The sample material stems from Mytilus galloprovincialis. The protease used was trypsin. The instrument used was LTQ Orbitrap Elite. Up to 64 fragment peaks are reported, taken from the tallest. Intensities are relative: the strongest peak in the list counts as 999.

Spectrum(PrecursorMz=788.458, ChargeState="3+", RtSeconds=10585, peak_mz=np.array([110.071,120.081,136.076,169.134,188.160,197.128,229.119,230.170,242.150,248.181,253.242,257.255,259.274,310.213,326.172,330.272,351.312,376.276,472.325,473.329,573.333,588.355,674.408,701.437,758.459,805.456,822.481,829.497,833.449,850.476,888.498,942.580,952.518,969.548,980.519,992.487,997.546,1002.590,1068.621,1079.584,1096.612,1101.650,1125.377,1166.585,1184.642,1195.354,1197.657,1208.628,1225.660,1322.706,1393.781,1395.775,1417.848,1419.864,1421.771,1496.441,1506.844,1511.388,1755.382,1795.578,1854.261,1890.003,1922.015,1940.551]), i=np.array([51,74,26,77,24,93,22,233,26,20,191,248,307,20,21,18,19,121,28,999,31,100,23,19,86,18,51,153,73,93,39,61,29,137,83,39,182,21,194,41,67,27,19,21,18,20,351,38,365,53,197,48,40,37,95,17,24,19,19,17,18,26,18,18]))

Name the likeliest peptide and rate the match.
{"(+229.16)-RFGPYFVEPVIAGLDPK(+229.16)": "99%"}

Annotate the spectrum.
376.28 → y1
473.33 → y2
588.36 → y3
701.44 → y4
758.46 → y5
829.50 → y6
942.58 → y7
850.48 → b5
997.55 → b6
1096.61 → b7
1225.66 → b8
1322.71 → b9
1421.77 → b10
888.50 → b14(2+)
573.33 → b3-17
833.45 → b5-17
980.52 → b6-17
1079.58 → b7-17
1208.63 → b8-17
822.48 → a5
969.55 → a6
1068.62 → a7
1197.66 → a8
1393.78 → a10
169.13 → PV-28 internal
197.13 → PV internal
229.12 → VE internal
242.15 → IAG internal
310.21 → PVI internal
326.17 → VEP internal
120.08 → Imm-F
136.08 → Imm-Y
230.17 → whole tag

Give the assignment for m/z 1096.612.
Identity of m/z 1096.612: b7 - the first 7 residues (RFGPYFV), charge 1+.

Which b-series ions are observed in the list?
b5, b6, b7, b8, b9, b10 and b14.

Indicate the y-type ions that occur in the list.
y1, y2, y3, y4, y5, y6 and y7.

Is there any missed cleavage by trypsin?
1, located after R1.